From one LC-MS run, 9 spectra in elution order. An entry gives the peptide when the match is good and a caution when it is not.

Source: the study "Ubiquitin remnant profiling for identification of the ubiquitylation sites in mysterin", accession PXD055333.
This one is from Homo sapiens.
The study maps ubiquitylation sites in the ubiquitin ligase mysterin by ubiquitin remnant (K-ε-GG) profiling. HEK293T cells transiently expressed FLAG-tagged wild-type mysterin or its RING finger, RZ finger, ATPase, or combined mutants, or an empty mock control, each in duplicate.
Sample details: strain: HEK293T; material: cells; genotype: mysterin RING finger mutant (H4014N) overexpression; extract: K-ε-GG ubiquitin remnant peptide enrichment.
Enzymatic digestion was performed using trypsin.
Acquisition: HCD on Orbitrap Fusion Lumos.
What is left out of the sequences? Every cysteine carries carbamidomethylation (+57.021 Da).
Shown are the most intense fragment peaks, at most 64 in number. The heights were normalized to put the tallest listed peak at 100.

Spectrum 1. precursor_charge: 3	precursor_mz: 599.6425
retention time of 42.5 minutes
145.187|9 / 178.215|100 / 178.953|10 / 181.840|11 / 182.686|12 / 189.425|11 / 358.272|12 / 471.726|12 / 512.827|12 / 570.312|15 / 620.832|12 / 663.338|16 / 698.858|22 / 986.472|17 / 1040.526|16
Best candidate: ASK(gg)AGEVDVEQHTLAK
Confidence: 0.90
Also possible: none
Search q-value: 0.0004
From protein: G2/mitotic-specific cyclin-B2 (CCNB2, O95067)
Location: 273-288
Assignments: [(1040.526, "y9"), (570.312, "y10++"), (663.338, "y12++"), (698.858, "y13++")]

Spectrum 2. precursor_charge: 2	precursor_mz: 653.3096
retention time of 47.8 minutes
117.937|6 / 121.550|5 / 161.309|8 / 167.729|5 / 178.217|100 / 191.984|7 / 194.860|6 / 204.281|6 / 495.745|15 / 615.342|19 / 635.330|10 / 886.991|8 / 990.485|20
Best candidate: WEPYDPEK(gg)K
Confidence: 0.80
Also possible: WEPYDPEKK(gg) (0.10)
The site of the modification is ambiguous.
From protein: Protein FAM50A (FAM50A, Q14320)
Location: 324-332
Assignments, assuming the first: [(615.342, "y4"), (990.485, "y7"), (495.745, "y7++")]

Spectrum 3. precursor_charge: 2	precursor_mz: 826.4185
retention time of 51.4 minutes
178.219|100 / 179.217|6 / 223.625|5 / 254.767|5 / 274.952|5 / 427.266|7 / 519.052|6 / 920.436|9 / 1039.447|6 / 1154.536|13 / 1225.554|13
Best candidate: IAK(gg)AYAALTDEESR
Confidence: 0.60
Also possible: none
Assignments: [(920.436, "y8"), (1154.536, "y10"), (1225.554, "y11"), (427.266, "b3")]

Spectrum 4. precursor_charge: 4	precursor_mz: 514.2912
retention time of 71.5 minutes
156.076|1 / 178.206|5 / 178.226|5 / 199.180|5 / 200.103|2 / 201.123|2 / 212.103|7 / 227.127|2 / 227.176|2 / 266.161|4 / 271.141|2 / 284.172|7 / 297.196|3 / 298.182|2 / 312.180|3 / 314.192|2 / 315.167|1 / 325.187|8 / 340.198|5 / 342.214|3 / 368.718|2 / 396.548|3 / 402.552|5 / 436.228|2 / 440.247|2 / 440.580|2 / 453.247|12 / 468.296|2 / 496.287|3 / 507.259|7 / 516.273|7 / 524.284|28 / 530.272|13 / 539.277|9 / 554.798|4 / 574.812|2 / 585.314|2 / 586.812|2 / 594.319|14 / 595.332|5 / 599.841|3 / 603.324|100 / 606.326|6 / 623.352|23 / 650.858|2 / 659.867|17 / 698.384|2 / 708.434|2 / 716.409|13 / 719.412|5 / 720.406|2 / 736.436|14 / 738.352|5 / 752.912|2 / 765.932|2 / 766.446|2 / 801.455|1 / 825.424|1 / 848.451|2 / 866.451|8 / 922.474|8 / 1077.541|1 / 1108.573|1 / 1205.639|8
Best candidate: GRNHPDFPKRLLTAYIR
Confidence: 0.55
Also possible: none
Assignments: [(623.352, "y5"), (312.180, "y5++"), (736.436, "y6"), (1205.639, "b10"), (603.324, "b10++"), (402.552, "b10+++"), (659.867, "b11++"), (440.247, "b11+++"), (716.409, "b12++"), (606.326, "y5-NH3"), (719.412, "y6-NH3"), (156.076, "b3-NH3++"), (594.319, "b10-H2O++"), (650.858, "b11-H2O++"), (227.176, "internal LL"), (440.580, "b11+++ 13C")]

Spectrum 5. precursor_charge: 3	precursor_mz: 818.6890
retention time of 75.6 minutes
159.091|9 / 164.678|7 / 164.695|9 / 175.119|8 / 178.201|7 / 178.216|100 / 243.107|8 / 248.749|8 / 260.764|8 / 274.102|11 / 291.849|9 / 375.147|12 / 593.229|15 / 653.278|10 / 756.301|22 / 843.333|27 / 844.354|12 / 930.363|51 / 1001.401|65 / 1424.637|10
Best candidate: SGETWDSK(gg)FSTIASSYEECR
Confidence: 0.90
Also possible: none
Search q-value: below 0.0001
From protein: Dipeptidyl peptidase 3 (DPP3, Q9NY33)
Location: 491-510
Assignments: [(175.119, "y1"), (593.229, "y4"), (756.301, "y5"), (843.333, "y6"), (930.363, "y7"), (1001.401, "y8"), (274.102, "b3"), (375.147, "b4"), (159.091, "immonium W")]

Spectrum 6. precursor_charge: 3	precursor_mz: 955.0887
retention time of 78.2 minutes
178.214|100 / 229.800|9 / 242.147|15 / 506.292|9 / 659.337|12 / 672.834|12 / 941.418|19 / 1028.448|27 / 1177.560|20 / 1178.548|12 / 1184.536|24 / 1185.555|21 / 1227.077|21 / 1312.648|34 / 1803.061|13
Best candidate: DK(gg)AQETMDSLAM(ox)VEGVSSCQDLYR
Confidence: 0.30
Also possible: DK(gg)AQETM(ox)DSLAMVEGVSSCQDLYR (0.25)
The site of the modification is ambiguous.
Assignments, assuming the first: [(941.418, "y7"), (1028.448, "y8"), (1184.536, "y10")]

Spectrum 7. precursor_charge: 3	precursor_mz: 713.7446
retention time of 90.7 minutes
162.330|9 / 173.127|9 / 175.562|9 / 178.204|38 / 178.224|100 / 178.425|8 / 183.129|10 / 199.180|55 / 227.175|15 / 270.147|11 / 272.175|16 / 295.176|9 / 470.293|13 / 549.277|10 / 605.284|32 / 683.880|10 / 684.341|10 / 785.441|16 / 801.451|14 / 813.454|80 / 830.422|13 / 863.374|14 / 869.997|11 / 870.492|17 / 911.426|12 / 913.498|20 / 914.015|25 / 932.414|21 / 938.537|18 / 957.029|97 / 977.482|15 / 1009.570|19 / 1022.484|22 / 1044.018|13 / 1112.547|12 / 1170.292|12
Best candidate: LLSSLGGFK(gg)LAHGLLEELK
Confidence: 0.90
Also possible: none
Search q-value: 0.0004
From protein: Stalled ribosome sensor GCN1 (GCN1, Q92616)
Location: 591-609
Assignments: [(938.537, "y8"), (1009.570, "y9"), (813.454, "y14++"), (869.997, "y15++"), (957.029, "y17++"), (227.175, "b2"), (199.180, "a2"), (870.492, "y15++ 13C")]

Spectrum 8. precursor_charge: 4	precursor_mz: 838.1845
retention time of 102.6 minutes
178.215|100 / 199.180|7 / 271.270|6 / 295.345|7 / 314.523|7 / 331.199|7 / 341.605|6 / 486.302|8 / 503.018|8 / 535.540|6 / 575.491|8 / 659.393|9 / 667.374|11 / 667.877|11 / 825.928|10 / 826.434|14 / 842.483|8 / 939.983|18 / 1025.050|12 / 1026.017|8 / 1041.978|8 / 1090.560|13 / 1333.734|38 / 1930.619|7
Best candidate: LMEK(gg)ILQMAEGIDIGEMPSYDLVLSKPSK
Confidence: 0.60
Also possible: none
Assignments: [(331.199, "y3"), (1333.734, "y12"), (667.374, "y12++"), (825.928, "y15++"), (939.983, "y17++"), (842.483, "b6"), (667.877, "y12++ 13C"), (826.434, "y15++ 13C")]

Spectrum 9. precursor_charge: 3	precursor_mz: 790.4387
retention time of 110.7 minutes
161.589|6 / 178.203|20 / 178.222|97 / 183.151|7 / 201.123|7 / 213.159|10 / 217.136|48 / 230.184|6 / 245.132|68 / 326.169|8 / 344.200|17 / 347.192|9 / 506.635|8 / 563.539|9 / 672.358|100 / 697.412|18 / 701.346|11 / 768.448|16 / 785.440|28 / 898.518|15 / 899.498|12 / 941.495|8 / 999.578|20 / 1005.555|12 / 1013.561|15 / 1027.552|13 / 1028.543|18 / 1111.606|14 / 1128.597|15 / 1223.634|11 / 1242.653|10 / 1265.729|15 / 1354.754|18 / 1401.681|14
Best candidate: MLVPK(gg)LIMAMQTLIPIDEAK
Confidence: 0.90
Also possible: none
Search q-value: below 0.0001
From protein: Importin-4 (IPO4, Q8TEX9)
Location: 201-220
Assignments: [(347.192, "y3"), (672.358, "y6"), (785.440, "y7"), (898.518, "y8"), (999.578, "y9"), (1013.561, "y17++"), (245.132, "b2"), (344.200, "b3"), (201.123, "y2-NH3"), (217.136, "a2"), (213.159, "internal LV"), (326.169, "internal PID"), (768.448, "internal PK(gg)LIMA")]